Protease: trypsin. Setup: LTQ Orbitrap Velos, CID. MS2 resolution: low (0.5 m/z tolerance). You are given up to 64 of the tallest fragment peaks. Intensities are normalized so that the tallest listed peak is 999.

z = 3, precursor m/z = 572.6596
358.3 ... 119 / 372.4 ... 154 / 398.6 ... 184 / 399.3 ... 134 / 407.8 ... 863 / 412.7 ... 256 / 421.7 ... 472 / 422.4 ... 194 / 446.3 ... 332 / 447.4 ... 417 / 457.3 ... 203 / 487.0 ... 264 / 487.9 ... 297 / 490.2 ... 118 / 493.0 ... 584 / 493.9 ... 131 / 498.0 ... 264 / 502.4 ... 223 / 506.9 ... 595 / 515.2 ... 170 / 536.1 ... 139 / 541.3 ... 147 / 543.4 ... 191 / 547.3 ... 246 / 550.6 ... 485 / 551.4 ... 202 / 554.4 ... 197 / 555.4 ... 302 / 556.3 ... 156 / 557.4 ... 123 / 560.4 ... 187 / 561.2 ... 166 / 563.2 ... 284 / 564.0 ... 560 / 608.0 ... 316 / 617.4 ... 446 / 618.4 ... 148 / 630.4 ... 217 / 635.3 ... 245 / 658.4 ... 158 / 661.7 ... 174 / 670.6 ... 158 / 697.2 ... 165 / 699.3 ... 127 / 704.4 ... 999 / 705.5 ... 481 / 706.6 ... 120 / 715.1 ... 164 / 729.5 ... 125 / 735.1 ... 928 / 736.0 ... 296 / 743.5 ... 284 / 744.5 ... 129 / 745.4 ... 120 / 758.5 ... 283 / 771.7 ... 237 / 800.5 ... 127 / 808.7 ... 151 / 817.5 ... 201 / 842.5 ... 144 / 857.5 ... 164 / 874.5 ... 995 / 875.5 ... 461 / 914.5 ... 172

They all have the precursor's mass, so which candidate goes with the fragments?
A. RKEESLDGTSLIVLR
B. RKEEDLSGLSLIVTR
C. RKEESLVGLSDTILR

Final answer: C, RKEESLVGLSDTILR. Number of matched b and y ions: 7 for A, 5 for B and 18 for C.

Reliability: very strong, 99%
Annotation:
y4 502.4
y5 617.4
y6 704.4
y7 817.5
y8 874.5
b4 543.4
b5 630.4
b6 743.5
b6 2+ 372.4
b7 842.5
b7 2+ 421.7
b9 2+ 506.9
b10 2+ 550.6
b11 2+ 608.0
b12 2+ 658.4
b13 2+ 715.1
b14 2+ or y14-H2O 2+ 771.7
y5 isotope 618.4
y6 isotope 705.5
b6 isotope 744.5
y8 isotope 875.5